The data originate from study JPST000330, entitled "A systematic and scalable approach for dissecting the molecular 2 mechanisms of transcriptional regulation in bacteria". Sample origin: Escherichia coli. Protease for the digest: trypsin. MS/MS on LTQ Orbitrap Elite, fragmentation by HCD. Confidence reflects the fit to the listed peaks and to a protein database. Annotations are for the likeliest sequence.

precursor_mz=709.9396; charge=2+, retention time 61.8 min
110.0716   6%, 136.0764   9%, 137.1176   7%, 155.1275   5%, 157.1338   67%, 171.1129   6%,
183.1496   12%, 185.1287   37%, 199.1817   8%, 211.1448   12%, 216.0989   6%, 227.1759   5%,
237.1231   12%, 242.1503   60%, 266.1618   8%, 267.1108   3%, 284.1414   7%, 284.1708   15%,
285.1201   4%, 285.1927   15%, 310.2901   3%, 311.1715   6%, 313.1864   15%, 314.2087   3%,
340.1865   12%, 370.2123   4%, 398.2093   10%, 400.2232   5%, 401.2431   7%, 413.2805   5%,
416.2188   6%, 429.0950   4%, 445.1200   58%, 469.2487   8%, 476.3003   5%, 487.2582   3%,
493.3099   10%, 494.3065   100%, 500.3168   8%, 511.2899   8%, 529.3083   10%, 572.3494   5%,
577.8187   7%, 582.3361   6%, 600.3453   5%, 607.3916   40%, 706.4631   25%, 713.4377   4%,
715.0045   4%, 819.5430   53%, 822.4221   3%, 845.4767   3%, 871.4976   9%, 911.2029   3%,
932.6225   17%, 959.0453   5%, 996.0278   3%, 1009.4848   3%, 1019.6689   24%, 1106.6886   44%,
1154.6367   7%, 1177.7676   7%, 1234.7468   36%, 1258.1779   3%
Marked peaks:
ion	m/z
y1+ +K[Label:13C(6)15N(2)]	155.13
y2+ +E	284.17
y4+ +PI	494.31
y5+ +L	607.39
y6+ +V	706.46
y7+ +L	819.54
y8+ +I	932.62
y9+ +S	1019.67
y10+ +S	1106.69
y12+ +GA	1234.75
b2+ +AL	185.13
b3+ +G	242.15
b4+ +A	313.19
b5+ +S	400.22
b6+ +S	487.26
b7+ +I	600.35
y1-H2O+	137.12
y2-H2O+	266.16
y4-H2O+	476.30
b6-H2O+	469.25
b7-H2O+	582.34
a2+	157.13
a4+	285.19
internal-LG	171.11
internal-LP-CO	183.15
internal-IL-CO	199.18
internal-LP	211.14
internal-GAS	216.10
internal-IL	227.18
internal-SIL	314.21
internal-PIE	340.19
internal-SSIL	401.24
Peptide: ALGASSILVLPIEK[Label:13C(6)15N(2)] (confident)
PTMs: a heavy SILAC label on K14
Molecular formula: C59[13C]6H115N13[15N]2O19
Mass error: +0.8 ppm
Explained intensity: 74%
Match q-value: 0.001
Protein match: ATP phosphoribosyltransferase (hisG, Q8X8T4)
Protein positions: 283-296